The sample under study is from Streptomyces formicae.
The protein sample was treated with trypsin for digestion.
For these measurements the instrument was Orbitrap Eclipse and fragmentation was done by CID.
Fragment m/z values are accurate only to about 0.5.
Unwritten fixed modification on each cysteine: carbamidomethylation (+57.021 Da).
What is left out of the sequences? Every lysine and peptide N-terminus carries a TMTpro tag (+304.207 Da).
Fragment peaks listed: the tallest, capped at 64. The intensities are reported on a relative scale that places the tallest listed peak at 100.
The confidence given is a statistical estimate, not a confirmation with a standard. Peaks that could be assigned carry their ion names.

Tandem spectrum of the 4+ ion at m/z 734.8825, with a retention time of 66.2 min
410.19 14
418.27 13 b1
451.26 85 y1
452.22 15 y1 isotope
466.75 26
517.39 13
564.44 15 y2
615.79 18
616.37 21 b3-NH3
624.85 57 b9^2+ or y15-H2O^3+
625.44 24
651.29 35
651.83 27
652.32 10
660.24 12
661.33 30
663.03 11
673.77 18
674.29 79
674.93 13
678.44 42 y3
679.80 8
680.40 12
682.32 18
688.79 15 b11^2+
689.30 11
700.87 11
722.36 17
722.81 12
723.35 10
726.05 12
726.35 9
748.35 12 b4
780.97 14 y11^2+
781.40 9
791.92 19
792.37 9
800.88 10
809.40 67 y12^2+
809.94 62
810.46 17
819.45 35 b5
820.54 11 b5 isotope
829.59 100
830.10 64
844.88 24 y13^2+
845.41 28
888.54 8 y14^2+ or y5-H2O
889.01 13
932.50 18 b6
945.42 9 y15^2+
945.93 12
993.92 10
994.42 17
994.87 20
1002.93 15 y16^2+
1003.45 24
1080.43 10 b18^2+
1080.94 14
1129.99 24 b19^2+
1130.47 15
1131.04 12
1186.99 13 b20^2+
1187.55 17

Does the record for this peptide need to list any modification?
No, none.

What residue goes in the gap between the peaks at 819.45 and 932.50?
That is a gap of 113.05, so it matches leucine or isoleucine (L/I) (residue mass 113.08).

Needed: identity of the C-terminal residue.
K, lysine.

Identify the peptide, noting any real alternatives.
INTDAIDNSAGVDTSDHEVNIK (prob. 99%)

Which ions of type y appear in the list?
y1, y2, y3, y11, y12, y13, y15 and y16.

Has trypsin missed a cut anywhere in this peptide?
It has none.